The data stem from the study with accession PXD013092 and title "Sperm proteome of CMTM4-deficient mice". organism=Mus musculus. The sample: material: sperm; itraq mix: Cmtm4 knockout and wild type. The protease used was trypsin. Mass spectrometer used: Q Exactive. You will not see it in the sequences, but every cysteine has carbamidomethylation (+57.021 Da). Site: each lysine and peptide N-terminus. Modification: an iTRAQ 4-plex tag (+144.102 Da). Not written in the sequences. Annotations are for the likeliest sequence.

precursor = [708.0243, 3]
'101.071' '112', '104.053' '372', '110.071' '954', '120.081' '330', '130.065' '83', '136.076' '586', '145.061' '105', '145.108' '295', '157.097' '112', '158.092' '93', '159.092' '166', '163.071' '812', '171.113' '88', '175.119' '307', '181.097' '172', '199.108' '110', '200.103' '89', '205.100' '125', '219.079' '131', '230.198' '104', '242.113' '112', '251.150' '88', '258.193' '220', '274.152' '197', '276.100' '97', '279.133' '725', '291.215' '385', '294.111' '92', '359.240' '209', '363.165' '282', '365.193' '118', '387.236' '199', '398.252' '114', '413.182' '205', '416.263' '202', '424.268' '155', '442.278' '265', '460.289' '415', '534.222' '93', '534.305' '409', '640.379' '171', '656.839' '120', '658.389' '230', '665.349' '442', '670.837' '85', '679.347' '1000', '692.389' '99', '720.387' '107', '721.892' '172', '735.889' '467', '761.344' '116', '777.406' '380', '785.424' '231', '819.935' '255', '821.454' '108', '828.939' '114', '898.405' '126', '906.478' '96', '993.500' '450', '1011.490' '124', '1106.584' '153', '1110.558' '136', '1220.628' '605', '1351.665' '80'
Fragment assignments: [(163.071, "y2 +SG"), (294.111, "y3 +M"), (258.193, "b1 +L"), (359.240, "b2 +T"), (460.289, "b3 +T"), (658.389, "b5 +PT"), (821.454, "b6 +Y"), (993.500, "b8 +GD"), (1106.584, "b9 +L"), (1220.628, "b10 +N"), (679.347, "b11^2 +H"), (735.889, "b12^2 +L"), (785.424, "b13^2 +V"), (828.939, "b14^2 +S"), (145.061, "y2-H2O"), (276.100, "y3-H2O"), (442.278, "b3-H2O"), (640.379, "b5-H2O"), (670.837, "b11-NH3^2"), (819.935, "b14-H2O^2"), (230.198, "a1"), (171.113, "internal-TP-CO"), (181.097, "internal-TP-H2O"), (199.108, "internal-TP"), (219.079, "internal-MS"), (251.150, "internal-HL"), (365.193, "internal-LNH"), (534.222, "internal-PTYGD"), (104.053, "immonium M"), (110.071, "immonium H"), (136.076, "immonium Y"), (145.108, "whole tag")]
Likeliest peptide: LTTPTYGDLNHLVSATMSG [99%]
Modifications: only the fixed ones; Share of listed intensity explained: 59%; Cleavages seen: 14 of 18; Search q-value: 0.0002; Neutral mass: 2121.051 Da; Order taken from the database: P4-T5, G7-D8, A15-T16, S18-G19